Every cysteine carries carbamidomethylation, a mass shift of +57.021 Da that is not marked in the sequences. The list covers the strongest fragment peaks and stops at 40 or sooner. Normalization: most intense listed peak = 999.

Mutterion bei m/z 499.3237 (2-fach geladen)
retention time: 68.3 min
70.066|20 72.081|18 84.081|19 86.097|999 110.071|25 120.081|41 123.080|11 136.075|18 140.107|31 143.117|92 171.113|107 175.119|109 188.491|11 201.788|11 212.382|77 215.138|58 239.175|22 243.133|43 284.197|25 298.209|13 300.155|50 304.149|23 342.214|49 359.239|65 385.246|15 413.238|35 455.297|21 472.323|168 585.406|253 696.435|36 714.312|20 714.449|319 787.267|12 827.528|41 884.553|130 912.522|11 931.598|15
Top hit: IGIEIIK[+56.0262]R (highly likely, 90%)
Precursor mass error: -0.3 ppm | Backbone bonds with an ion: 7 of 7 | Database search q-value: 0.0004 | Protein: 60 kDa heat shock protein, mitochondrial (Hspd1, P63038) | Protein positions: 463-470 | Species: Mus musculus | Observed mass: 996.633 Da
Assignments:
* 86.097 = immonium L/I
* 714.449 = y(5)
* 585.406 = y(4)
* 472.323 = y(3)
* 884.553 = y(7)
* 175.119 = y(1)
* 171.113 = b(2)
* 143.117 = a(2)
* 359.239 = y(2)
* 215.138 = int(IE-CO)
* 300.155 = int(GIE)
* 342.214 = y(2)-NH3
* 243.133 = int(IE)
* 827.528 = y(6)
* 696.435 = y(5)-H2O
* 413.238 = b(4)
* 284.197 = b(3)
* 455.297 = y(3)-NH3
* 385.246 = a(4)
* 298.209 = int(IK[+56.0262])

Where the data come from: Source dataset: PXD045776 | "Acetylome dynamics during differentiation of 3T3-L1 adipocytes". Sample from Mus musculus. Sample conditions: strain: 3T3-L1; material: differentiating adipocyte cells; extract: acetyl-lysine peptide immunoaffinity enrichment. Protein cleavage by trypsin. Run on Q Exactive HF.